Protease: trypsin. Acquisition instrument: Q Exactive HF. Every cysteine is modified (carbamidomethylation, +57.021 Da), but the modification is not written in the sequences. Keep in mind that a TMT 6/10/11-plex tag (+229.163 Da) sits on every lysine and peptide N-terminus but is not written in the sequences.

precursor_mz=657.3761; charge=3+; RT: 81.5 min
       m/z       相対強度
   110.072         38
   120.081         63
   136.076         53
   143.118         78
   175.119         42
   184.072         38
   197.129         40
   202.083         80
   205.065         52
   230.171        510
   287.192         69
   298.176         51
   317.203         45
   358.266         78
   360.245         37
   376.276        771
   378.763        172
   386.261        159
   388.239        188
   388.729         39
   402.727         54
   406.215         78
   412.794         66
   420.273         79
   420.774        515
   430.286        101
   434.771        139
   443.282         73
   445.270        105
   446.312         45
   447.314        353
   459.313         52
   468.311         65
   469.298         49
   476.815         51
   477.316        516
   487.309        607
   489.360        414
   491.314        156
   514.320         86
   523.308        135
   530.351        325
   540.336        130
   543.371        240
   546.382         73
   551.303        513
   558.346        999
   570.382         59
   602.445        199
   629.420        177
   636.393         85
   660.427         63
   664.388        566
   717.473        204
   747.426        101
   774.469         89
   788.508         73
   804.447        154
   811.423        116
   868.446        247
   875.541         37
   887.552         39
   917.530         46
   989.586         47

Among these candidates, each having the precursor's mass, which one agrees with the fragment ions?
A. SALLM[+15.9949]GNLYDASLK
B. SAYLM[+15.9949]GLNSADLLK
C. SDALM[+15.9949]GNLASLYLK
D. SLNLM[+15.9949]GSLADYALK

Chosen: B (SAYLM[+15.9949]GLNSADLLK). Matched b and y fragment ions: 4 for A, 13 for B, 3 for C and 5 for D.

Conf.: firm
Fragment annotation:
y1	376.276
y2	489.360
y3	602.445
y4	717.473
y5	788.508
y6	875.541
y7	989.586
b1	317.203
b2	388.239
b3	551.303
b4	664.388
b5	811.423
b6	868.446
y1-H2O	358.266
b5-CH4SO	747.426
b6-CH4SO	804.447
b7-CH4SO	917.530
a2	360.245
a3	523.308
a4	636.393
imm(Y)	136.076
intact tag	230.171